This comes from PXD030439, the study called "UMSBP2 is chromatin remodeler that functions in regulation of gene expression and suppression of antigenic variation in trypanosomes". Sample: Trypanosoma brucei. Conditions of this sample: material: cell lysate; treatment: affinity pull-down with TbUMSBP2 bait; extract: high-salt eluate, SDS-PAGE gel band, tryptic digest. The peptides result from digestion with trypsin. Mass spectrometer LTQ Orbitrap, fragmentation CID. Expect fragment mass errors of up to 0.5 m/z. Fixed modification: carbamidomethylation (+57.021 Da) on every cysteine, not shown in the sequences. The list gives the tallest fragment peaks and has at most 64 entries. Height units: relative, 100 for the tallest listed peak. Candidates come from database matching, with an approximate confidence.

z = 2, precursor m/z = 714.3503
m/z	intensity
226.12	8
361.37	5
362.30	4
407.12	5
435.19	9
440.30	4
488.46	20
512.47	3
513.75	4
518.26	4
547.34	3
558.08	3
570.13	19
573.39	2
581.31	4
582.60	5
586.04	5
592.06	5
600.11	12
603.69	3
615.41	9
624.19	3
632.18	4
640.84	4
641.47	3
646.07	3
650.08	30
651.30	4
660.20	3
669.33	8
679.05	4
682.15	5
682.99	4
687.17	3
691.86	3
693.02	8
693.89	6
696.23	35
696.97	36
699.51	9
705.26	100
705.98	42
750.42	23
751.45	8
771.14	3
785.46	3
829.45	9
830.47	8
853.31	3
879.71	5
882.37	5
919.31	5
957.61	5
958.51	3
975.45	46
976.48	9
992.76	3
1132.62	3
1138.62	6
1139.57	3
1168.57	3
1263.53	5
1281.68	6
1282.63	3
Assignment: ECYPKPYETLK
Assignment confidence: 99%
PTMs: only the fixed ones
Matched intensity: 48%
Cleavages seen: 6 of 10
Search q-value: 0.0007
From protein: Adenylosuccinate lyase (Tb09.160.5560, Q38EJ2)
Interpreted peaks:
361.37 y3
435.19 b3-H2O
488.46 y8 2+
570.13 y9 2+
650.08 y10 2+
660.20 b5-H2O
705.26 precursor-H2O 2+
750.42 y6
751.45 y6 isotope
957.61 y8-H2O
975.45 y8
976.48 y8 isotope
1138.62 y9
1139.57 y9 isotope
1168.57 b9
1263.53 b10-H2O